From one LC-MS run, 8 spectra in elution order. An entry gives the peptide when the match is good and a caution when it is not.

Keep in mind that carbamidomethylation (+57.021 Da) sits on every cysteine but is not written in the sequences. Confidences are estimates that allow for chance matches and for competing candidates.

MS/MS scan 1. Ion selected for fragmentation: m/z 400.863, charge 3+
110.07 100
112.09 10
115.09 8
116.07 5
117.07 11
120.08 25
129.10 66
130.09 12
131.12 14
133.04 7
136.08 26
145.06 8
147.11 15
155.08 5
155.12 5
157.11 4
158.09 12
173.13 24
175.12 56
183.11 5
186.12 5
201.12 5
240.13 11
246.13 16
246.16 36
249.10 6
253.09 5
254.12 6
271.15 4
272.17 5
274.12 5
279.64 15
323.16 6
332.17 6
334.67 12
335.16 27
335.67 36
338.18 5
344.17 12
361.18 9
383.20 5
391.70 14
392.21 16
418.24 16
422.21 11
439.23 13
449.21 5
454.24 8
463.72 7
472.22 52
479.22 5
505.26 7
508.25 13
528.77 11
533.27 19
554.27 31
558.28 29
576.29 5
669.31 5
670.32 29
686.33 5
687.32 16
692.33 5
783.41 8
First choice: GSICLHDKDR
Confidence: 99%
Labelled peaks: 110.07 -> Imm-H; 112.09 -> Imm-R-NH3; 117.07 -> a(2)+; 133.04 -> Imm-C(cam); 145.06 -> b(2)+; 157.11 -> y(1)-H2O+; 158.09 -> y(1)-NH3+; 173.13 -> int SI-CO; 175.12 -> y(1)+; 183.11 -> int SI-H2O; 201.12 -> int SI; 240.13 -> b(3)-H2O+; 246.13 -> int IC-CO; 253.09 -> int HD; 274.12 -> int IC; 334.67 -> b(6)++; 335.67 -> y(5)++; 392.21 -> y(6)++; 418.24 -> y(3)+; 463.72 -> y(7)-NH3++; 472.22 -> y(7)++; 528.77 -> y(8)++; 533.27 -> y(4)+; 670.32 -> y(5)+; 783.41 -> y(6)+

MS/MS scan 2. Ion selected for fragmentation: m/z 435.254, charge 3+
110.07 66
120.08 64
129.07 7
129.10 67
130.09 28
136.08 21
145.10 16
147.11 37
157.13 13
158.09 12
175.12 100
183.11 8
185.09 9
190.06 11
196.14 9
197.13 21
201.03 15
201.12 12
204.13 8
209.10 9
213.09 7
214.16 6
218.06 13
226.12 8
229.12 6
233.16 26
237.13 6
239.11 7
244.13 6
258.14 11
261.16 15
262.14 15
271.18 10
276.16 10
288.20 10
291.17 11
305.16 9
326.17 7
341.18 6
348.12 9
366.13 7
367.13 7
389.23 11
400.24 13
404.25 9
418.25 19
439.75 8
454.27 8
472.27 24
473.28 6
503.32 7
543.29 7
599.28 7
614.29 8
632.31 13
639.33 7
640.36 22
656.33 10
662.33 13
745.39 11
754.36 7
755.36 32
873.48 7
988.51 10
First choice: QLAITHHVLSGK
Confidence: 99%
Labelled peaks: 110.07 -> Imm-H; 129.10 -> y(1)-H2O+; 130.09 -> y(1)-NH3+; 147.11 -> y(1)+; 204.13 -> y(2)+; 214.16 -> a(2)+; 291.17 -> y(3)+; 404.25 -> y(4)+; 439.75 -> y(8)++; 503.32 -> y(5)+

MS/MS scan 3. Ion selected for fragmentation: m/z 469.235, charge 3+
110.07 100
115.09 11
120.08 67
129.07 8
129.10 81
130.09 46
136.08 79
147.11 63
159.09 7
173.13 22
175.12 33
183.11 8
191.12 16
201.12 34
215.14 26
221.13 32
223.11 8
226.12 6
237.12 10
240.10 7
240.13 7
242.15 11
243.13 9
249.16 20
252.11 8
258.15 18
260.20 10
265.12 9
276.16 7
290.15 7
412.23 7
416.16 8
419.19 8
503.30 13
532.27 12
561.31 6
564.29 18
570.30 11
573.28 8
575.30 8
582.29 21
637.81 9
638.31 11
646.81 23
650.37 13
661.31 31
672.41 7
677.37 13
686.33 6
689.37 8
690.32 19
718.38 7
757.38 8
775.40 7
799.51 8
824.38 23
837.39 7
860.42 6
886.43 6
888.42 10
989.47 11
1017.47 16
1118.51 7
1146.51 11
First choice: LEEQLRETMEK
Confidence: 90%
Labelled peaks: 129.10 -> y(1)-H2O+; 130.09 -> y(1)-NH3+; 147.11 -> y(1)+; 215.14 -> a(2)+; 243.13 -> b(2)+; 258.15 -> y(2)-H2O+; 276.16 -> y(2)+; 573.28 -> y(9)-H2O++; 582.29 -> y(9)++; 637.81 -> y(10)-H2O++; 638.31 -> y(10)-NH3++; 646.81 -> y(10)++

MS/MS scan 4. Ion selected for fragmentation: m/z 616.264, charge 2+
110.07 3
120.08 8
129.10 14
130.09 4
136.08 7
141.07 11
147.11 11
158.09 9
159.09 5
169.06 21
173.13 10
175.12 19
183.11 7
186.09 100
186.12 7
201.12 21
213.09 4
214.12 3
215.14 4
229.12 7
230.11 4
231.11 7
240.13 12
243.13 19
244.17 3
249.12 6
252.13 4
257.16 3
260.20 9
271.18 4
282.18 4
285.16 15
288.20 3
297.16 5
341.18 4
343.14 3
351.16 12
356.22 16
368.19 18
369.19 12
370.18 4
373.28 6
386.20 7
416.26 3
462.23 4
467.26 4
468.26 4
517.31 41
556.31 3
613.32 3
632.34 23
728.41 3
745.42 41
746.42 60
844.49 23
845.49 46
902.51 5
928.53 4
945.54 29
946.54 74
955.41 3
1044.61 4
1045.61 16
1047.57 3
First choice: EFGSADYWEK
Confidence: 90%
Labelled peaks: 120.08 -> Imm-F; 129.10 -> y(1)-H2O+; 130.09 -> y(1)-NH3+; 136.08 -> Imm-Y; 147.11 -> y(1)+; 159.09 -> Imm-W; 249.12 -> a(2)+; 462.23 -> y(3)+; 955.41 -> y(8)+
Probably co-isolated: ANVTVLDTQIR (2+), giving 175.12 -> y(1)+; 186.09 -> b(2)+; 285.16 -> b(3)+; 288.20 -> y(2)+; 386.20 -> b(4)+; 416.26 -> y(3)+; 517.31 -> y(4)+; 632.34 -> y(5)+; 745.42 -> y(6)+; 844.49 -> y(7)+; 945.54 -> y(8)+; 1044.61 -> y(9)+

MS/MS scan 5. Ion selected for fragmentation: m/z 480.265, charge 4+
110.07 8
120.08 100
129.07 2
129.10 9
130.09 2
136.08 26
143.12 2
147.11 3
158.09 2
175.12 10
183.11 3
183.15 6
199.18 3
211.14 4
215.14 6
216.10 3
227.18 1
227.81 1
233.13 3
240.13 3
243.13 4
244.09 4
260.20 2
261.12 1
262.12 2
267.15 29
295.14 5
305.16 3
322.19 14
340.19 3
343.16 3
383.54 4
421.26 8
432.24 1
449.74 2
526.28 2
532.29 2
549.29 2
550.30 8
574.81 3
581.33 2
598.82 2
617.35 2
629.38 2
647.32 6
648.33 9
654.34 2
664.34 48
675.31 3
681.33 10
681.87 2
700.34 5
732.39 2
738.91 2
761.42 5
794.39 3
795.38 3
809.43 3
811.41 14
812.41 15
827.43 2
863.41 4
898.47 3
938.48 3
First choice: LNSQIEKLEHEISHLK
Confidence: 90%
Labelled peaks: 110.07 -> Imm-H; 129.10 -> y(1)-H2O+; 130.09 -> y(1)-NH3+; 147.11 -> y(1)+; 260.20 -> y(2)+; 432.24 -> y(7)++; 617.35 -> y(10)++; 681.87 -> y(11)++

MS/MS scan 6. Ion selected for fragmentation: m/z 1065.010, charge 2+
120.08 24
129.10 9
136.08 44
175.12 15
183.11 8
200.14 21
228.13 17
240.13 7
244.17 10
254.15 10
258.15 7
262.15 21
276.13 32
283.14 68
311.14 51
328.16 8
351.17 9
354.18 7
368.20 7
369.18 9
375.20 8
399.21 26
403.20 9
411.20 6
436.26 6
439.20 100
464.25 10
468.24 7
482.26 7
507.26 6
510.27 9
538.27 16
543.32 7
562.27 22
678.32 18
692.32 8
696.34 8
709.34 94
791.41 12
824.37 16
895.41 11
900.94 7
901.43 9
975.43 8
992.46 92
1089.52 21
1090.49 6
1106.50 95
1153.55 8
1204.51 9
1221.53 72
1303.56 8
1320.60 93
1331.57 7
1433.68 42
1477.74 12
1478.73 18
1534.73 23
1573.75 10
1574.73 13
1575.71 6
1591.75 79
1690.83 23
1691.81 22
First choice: YFQVGTIVDNPADFYHSR
Confidence: 99%
Labelled peaks: 120.08 -> Imm-F; 136.08 -> Imm-Y; 175.12 -> y(1)+; 200.14 -> int QV-CO; 228.13 -> int QV; 240.13 -> int VGT-H2O; 258.15 -> int VGT; 262.15 -> y(2)+; 276.13 -> int FQ; 283.14 -> a(2)+; 311.14 -> b(2)+; 375.20 -> int FQV; 399.21 -> y(3)+; 411.20 -> a(3)+; 439.20 -> b(3)+; 510.27 -> a(4)+; 538.27 -> b(4)+; 562.27 -> y(4)+; 678.32 -> b(6)-H2O+; 692.32 -> y(5)-NH3+; 696.34 -> b(6)+; 709.34 -> y(5)+; 791.41 -> b(7)-H2O+; 824.37 -> y(6)+; 895.41 -> y(7)+; 900.94 -> y(16)-H2O++; 901.43 -> y(16)-NH3++; 975.43 -> y(8)-NH3+; 992.46 -> y(8)+; 1106.50 -> y(9)+; 1221.53 -> y(10)+; 1303.56 -> y(11)-NH3+; 1320.60 -> y(11)+; 1433.68 -> y(12)+; 1534.73 -> y(13)+; 1573.75 -> y(14)-H2O+; 1574.73 -> y(14)-NH3+; 1591.75 -> y(14)+; 1690.83 -> y(15)+

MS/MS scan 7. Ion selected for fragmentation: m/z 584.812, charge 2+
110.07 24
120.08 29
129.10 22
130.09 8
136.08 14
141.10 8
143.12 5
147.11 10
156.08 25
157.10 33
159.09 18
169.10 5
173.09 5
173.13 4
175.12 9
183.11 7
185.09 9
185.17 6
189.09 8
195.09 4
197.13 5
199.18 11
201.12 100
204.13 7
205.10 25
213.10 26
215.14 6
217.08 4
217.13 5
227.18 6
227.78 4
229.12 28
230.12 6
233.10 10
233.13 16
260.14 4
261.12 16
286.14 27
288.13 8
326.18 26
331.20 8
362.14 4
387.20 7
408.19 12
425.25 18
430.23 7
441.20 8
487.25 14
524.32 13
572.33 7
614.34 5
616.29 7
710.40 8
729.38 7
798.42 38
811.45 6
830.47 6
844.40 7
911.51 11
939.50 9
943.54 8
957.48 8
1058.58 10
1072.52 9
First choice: GVMGLVGPDAPR
Confidence: 60%
Other contenders: TLPQLPNEEK, probability 20%
Different peptides fit this precursor.
Labelled peaks (best match): 129.10 -> a(2)+; 157.10 -> b(2)+; 175.12 -> y(1)+; 260.14 -> a(3)+; 288.13 -> b(3)+; 326.18 -> y(3)-NH3+; 614.34 -> b(7)+
Probably co-isolated: TMEAPYFLPEHIFR (3+), giving 233.10 -> b(2)+; 362.14 -> b(3)+; 572.33 -> y(4)+; 798.42 -> y(6)+; 911.51 -> y(7)+; 1058.58 -> y(8)+

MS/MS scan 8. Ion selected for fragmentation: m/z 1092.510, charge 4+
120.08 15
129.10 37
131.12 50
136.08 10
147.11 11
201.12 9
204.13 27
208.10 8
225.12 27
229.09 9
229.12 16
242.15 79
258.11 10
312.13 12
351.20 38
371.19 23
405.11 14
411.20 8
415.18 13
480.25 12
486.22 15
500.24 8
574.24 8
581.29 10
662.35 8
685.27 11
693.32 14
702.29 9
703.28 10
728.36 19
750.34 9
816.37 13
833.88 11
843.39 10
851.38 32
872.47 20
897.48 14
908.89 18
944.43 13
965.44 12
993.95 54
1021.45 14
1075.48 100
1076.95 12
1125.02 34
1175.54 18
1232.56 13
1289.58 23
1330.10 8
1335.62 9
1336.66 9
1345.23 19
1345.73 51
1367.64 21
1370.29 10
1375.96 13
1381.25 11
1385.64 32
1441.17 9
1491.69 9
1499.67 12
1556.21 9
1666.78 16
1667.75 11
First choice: LQEESDLELAKETFGVNNTVYGIDAMNPSSRDDFTEFGK
Confidence: 99%
Labelled peaks: 120.08 -> Imm-F; 129.10 -> y(1)-H2O+; 136.08 -> Imm-Y; 147.11 -> y(1)+; 201.12 -> int TV; 204.13 -> y(2)+; 225.12 -> b(2)-NH3+; 229.09 -> int NN; 229.12 -> int DL; 242.15 -> b(2)+; 258.11 -> int QE; 351.20 -> y(3)+; 371.19 -> b(3)+; 480.25 -> y(4)+; 500.24 -> b(4)+; 581.29 -> y(5)+; 685.27 -> b(6)-NH3+; 693.32 -> y(12)++; 702.29 -> b(6)+; 728.36 -> y(6)+; 750.34 -> y(13)++; 843.39 -> y(7)+; 851.38 -> y(15)++; 908.89 -> y(16)++; 944.43 -> b(8)+; 965.44 -> y(17)++; 993.95 -> y(18)++; 1075.48 -> y(19)++; 1125.02 -> y(20)++; 1175.54 -> y(21)++; 1232.56 -> y(22)++; 1289.58 -> y(23)++; 1330.10 -> y(24)-H2O++; 1367.64 -> y(25)++; 1375.96 -> y(37)+++; 1385.64 -> y(12)+; 1441.17 -> y(26)++; 1491.69 -> b(27)++; 1499.67 -> y(13)+; 1556.21 -> y(28)++

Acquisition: The biological material was derived from Mus musculus. Proteins were cut into peptides with trypsin. Measured on Orbitrap Exploris 480 (HCD).